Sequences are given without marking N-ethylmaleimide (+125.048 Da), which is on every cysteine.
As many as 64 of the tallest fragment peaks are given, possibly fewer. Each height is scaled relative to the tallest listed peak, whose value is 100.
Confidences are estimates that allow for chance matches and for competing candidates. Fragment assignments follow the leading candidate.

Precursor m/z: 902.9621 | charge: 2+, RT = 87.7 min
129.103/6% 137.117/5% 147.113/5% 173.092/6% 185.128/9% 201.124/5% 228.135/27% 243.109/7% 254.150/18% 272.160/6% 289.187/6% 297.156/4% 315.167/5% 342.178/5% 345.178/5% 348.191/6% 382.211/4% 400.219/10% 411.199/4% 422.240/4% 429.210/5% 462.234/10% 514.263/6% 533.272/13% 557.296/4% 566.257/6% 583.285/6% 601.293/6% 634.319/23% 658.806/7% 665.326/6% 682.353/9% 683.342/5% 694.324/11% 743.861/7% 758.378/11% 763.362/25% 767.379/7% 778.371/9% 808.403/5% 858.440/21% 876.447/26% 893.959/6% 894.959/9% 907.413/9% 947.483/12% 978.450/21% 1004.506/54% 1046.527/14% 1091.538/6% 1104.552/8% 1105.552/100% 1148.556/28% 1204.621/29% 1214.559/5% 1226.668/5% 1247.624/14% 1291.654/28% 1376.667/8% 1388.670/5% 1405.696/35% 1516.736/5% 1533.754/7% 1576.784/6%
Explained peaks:
173.09,b2
185.13,y1
201.12,internal TV
228.14,internal VQ
243.11,internal QN
254.15,b3-H2O
272.16,b3
342.18,internal VQN
345.18,internal SVTG
348.19,y2
382.21,b4-H2O
400.22,b4
429.21,internal VQNS
462.23,y3
514.26,b5
533.27,y4
583.29,b6-H2O
601.29,b6
634.32,y5
682.35,b7-H2O
683.34,b7-NH3
758.38,y14-H2O²⁺
763.36,y6
767.38,y14²⁺
808.40,y15-NH3²⁺
858.44,b9
876.45,y7
893.96,precursor-H2O²⁺
947.48,y8
1004.51,y9
1105.55,y10
1204.62,y11
1291.65,y12
1388.67,y13-NH3
1405.70,y13
1516.74,y14-NH3
1533.75,y14
Candidate sequences: {"ATVQNSVTGALETANYR[Label:13C(6)15N(4)]": "99%"}
Mods: a heavy SILAC label on R17; Mass error: +5.9 ppm; Bonds covered: 15 of 16; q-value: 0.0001; Precursor neutral mass: 1803.910 Da

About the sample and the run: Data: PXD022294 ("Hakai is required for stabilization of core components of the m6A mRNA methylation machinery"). Sampled organism(s): Drosophila melanogaster. Experimental condition: strain: S2R+; material: cells; silac mix: Hakai knockdown (heavy) vs lacZ control knockdown (light), forward. For digestion, trypsin was used. Mass spectrometer Q Exactive Plus, fragmentation HCD.